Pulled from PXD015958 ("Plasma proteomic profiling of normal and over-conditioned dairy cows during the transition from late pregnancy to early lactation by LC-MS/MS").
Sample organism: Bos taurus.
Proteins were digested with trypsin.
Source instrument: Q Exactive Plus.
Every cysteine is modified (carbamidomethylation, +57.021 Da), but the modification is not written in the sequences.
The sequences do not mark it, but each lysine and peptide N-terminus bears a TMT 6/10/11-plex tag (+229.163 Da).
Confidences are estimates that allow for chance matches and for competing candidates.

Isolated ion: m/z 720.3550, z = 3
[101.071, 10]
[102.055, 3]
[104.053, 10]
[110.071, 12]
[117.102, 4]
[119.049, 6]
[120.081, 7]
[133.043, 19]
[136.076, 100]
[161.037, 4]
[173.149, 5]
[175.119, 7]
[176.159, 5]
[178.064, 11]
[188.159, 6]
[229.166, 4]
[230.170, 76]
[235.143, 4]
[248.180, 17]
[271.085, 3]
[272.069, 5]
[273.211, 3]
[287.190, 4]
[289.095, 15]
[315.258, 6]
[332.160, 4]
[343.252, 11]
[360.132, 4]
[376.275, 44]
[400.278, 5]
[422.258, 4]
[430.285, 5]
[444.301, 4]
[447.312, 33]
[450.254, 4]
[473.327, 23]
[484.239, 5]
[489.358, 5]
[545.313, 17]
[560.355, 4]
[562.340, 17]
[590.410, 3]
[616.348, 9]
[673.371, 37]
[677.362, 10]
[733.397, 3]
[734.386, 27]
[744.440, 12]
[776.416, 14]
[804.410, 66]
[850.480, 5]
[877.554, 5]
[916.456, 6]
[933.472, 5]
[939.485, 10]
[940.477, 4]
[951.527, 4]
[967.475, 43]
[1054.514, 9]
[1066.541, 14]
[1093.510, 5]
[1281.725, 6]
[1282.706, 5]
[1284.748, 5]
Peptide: LSDAGMYVCQAGDDAK
Estimated confidence: 99%
Formula: C85[13C]8H149N21[15N]2O31S2
Theoretical neutral mass: 2158.0440 Da
Error: -0.4 ppm
Bond coverage: 14 of 15
Measured neutral mass: 2158.043 Da
Order not fixed by the main ion series: Q10-A11
Marked peaks:
mz,ion
376.275,y1 +K
447.312,y2 +A
562.340,y3 +D
677.362,y4 +D
734.386,y5 +G
933.472,y7 +QA
1093.510,y8 +C
343.252,b1 +L
430.285,b2 +S
545.313,b3 +D
616.348,b4 +A
673.371,b5 +G
804.410,b6 +M
967.475,b7 +Y
1066.541,b8 +V
916.456,y7-NH3
315.258,a1
776.416,a6
939.485,a7
289.095,int(CQ)
360.132,int(CQA)
101.071,imm Q
104.053,imm M
133.043,imm C(cam)
136.076,imm Y
230.170,whole tag